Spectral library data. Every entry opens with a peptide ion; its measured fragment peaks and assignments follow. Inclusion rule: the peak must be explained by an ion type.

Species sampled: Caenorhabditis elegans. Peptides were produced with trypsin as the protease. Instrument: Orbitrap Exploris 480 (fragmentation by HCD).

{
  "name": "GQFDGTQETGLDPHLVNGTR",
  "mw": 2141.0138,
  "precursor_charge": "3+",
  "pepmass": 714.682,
  "productMz": [120.080, 169.059, 175.118, 186.086, 398.723, 447.246, 546.299, 589.813, 659.381, 696.342, 704.860, 839.416, 847.923, 893.489, 905.436, 905.939, 978.965, 1008.517, 1178.616, 1279.660],
  "abundance": [0.331, 0.404, 0.134, 0.788, 0.207, 1.000, 0.191, 0.135, 0.253, 0.089, 0.211, 0.085, 0.199, 0.799, 0.156, 0.216, 0.128, 0.152, 0.114, 0.123],
  "annotation": ["immonium F", "b2-NH3", "y1", "b2", "y7 2+", "y8 2+", "y5", "y11 2+", "y6", "y13-NH3 2+", "y13 2+", "y16-NH3 2+", "y16 2+", "y8", "y17 2+", "y17 2+ 13C", "y18 2+", "y9", "y11", "y12"]
}
Chance of being right: 99%

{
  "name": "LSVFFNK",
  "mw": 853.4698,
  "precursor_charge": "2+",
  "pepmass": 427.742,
  "productMz": [120.080, 129.101, 130.086, 147.112, 173.127, 201.122, 261.154, 334.174, 408.219, 555.288, 654.358, 741.392],
  "abundance": [1.000, 0.837, 0.181, 0.310, 0.567, 0.664, 0.510, 0.295, 0.680, 0.854, 0.534, 0.955],
  "annotation": ["immonium F", "y1-H2O", "y1-NH3", "y1", "a2", "b2", "y2", "SVF internal", "y3", "y4", "y5", "y6"]
}
Chance of being right: 99%

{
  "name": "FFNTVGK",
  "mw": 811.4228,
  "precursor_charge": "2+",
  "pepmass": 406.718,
  "productMz": [120.080, 129.102, 130.085, 147.112, 173.127, 186.122, 188.103, 198.085, 201.123, 204.133, 216.097, 262.118, 267.148, 295.143, 303.201, 345.152, 363.164, 404.247, 500.279, 501.267, 518.291, 648.335, 665.357],
  "abundance": [1.000, 0.063, 0.021, 0.032, 0.025, 0.023, 0.011, 0.012, 0.012, 0.127, 0.041, 0.021, 0.223, 0.028, 0.079, 0.028, 0.033, 0.046, 0.019, 0.040, 0.195, 0.018, 0.187],
  "annotation": ["immonium F", "y1-H2O", "y1-NH3", "y1", "TV-CO internal", "y2-H2O", "NT-CO internal", "NT-H2O internal", "TV internal", "y2", "NT internal", "FN internal", "a2", "b2", "y3", "FNT-H2O internal", "FNT internal", "y4", "y5-H2O", "y5-NH3", "y5", "y6-NH3", "y6"]
}
Chance of being right: 99%

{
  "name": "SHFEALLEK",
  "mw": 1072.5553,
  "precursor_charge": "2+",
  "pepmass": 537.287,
  "productMz": [120.080, 129.101, 130.086, 147.112, 197.103, 199.180, 225.097, 227.175, 258.145, 276.156, 348.155, 372.165, 493.765, 572.248, 573.353, 685.328, 702.396, 798.402, 849.472],
  "abundance": [0.406, 0.446, 0.186, 0.292, 0.196, 0.334, 1.000, 0.263, 0.164, 0.176, 0.207, 0.259, 0.208, 0.215, 0.127, 0.349, 0.196, 0.148, 0.539],
  "annotation": ["immonium F", "y1-H2O", "y1-NH3", "y1", "a2", "LL-CO internal", "b2", "LL internal", "y2-H2O", "y2", "FEA internal", "b3", "y8 2+", "b5", "y5", "b6", "y6", "b7", "y7"]
}
Chance of being right: 99%